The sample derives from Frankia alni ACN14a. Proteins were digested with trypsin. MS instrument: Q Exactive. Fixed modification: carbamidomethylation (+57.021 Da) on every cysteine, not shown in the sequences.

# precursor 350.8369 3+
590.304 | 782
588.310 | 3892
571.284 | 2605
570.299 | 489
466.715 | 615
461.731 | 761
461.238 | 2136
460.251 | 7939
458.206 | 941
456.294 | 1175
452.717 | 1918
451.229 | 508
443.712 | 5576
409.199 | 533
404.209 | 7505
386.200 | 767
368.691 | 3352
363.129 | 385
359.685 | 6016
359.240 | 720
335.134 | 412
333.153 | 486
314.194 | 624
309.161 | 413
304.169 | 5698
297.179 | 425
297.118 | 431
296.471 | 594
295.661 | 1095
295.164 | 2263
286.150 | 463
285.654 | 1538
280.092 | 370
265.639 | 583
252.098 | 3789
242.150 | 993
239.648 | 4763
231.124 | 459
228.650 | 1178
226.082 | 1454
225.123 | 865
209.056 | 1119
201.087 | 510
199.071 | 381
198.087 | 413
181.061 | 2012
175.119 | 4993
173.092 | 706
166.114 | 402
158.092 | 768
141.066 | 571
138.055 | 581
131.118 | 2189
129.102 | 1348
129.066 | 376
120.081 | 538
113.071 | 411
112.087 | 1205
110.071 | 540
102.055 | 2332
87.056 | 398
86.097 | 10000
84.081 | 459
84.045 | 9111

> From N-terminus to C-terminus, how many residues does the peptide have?
8 residues in total.

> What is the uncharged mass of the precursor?
1049.489 Da, calculated as (m/z − 1.00728) × 3.

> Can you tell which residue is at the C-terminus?
R = arginine.

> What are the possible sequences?
ENAEEFRR
Estimated probability: 99%
Could also be: n/a

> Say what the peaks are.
{"84.045": "E-H2O immonium", "87.056": "N immonium", "102.055": "a1", "112.087": "R-NH3 immonium", "120.081": "F immonium", "158.092": "y1-NH3", "166.114": "y2²⁺", "175.119": "y1", "226.082": "b2-H2O", "239.648": "y3²⁺", "295.164": "y4-H2O²⁺", "297.118": "b3-H2O", "304.169": "y4²⁺", "314.194": "y2-NH3", "359.685": "y5-H2O²⁺", "368.691": "y5²⁺", "404.209": "y6²⁺", "452.717": "y7-NH3²⁺", "590.304": "y4-NH3"}

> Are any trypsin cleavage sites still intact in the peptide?
1 (after R7).

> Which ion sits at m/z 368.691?
m/z 368.691 represents y5²⁺, namely the last 5 residues (EEFRR), charge 2+.